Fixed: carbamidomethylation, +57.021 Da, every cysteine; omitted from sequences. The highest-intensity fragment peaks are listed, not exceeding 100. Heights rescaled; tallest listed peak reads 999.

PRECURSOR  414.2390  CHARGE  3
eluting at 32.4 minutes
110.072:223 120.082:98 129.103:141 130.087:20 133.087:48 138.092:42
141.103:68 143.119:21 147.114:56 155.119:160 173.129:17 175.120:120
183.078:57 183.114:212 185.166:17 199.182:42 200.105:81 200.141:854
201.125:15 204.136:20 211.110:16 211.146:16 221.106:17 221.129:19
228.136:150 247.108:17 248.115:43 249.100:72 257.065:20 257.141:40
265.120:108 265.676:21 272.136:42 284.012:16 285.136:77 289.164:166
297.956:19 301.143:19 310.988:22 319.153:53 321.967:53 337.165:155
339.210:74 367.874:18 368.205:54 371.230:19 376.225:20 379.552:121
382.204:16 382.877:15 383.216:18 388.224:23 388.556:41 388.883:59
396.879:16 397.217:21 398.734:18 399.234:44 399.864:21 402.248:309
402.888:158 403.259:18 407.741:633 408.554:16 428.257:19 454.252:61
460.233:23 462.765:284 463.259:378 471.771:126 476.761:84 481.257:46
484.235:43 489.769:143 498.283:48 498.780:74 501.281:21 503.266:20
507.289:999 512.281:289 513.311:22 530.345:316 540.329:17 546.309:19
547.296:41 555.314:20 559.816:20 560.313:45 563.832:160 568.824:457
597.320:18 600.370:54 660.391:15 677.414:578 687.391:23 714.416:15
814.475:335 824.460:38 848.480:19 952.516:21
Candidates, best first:
#1 NLAQHFKINR	high
Modified residues: none | Theoretical neutral mass: 1239.6836 Da | Error: +9.3 ppm | Share of listed intensity explained: 61% | Measured neutral mass: 1239.695 Da
Explained peaks: 110.072 imm H, 120.082 imm F, 175.120 y1, 200.105 AQ internal, 200.141 a2, 211.110 b2-NH3, 228.136 b2, 257.141 HF-CO internal, 265.676 y4++, 272.136 y2-NH3, 285.136 HF internal, 289.164 y2, 337.165 AQH internal, 339.210 y5++, 376.225 y9+++, 402.248 y3, 407.741 y6++, 463.259 y7-NH3++, 471.771 y7++, 484.235 AQHF internal, 498.780 y8-NH3++, 507.289 y8++, 530.345 y4, 555.314 y9-NH3++, 563.832 y9++, 660.391 y5-NH3, 677.414 y5, 814.475 y6

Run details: The origin of the sample is Homo sapiens. The digestion used trypsin. The technique used to fragment the peptides was HCD.